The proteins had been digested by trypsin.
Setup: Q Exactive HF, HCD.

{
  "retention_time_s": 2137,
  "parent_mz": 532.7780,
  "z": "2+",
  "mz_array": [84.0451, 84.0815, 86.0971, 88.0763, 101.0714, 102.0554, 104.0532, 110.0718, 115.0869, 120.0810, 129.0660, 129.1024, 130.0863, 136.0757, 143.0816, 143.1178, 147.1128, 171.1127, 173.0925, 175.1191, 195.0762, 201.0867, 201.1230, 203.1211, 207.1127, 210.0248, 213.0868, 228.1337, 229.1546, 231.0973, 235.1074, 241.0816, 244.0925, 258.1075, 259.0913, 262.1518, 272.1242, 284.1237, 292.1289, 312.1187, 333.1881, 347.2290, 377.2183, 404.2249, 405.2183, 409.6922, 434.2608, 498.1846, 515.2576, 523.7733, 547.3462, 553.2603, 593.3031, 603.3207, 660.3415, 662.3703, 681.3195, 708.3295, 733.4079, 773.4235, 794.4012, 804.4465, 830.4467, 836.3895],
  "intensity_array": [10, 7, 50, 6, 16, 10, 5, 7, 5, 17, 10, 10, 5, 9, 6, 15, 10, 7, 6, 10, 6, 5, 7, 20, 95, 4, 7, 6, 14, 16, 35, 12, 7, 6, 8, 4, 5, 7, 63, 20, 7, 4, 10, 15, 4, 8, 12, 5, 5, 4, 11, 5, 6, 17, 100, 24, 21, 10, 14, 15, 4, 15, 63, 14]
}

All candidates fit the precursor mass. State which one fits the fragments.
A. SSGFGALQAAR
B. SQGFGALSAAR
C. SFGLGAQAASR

Select C (SFGLGAQAASR). Count of matched b and y ions: 1 for A, 2 for B and 10 for C.

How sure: high, 99%
Ions assigned: {"175.1191": "y1 +R", "262.1518": "y2 +S", "333.1881": "y3 +A", "404.2249": "y4 +A", "603.3207": "y6 +AQ", "660.3415": "y7 +G", "773.4235": "y8 +L", "830.4467": "y9 +G", "235.1074": "b2 +SF", "292.1289": "b3 +G", "515.2576": "b6-H2O", "207.1127": "a2", "523.7733": "parent-H2O++", "115.0869": "internal-AA-CO", "129.0660": "internal-GA", "143.0816": "internal-AA", "143.1178": "internal-GL-CO", "171.1127": "internal-GL", "228.1337": "internal-GLG", "84.0451": "Imm-Q-NH3", "86.0971": "Imm-L/I", "101.0714": "Imm-Q", "120.0810": "Imm-F"}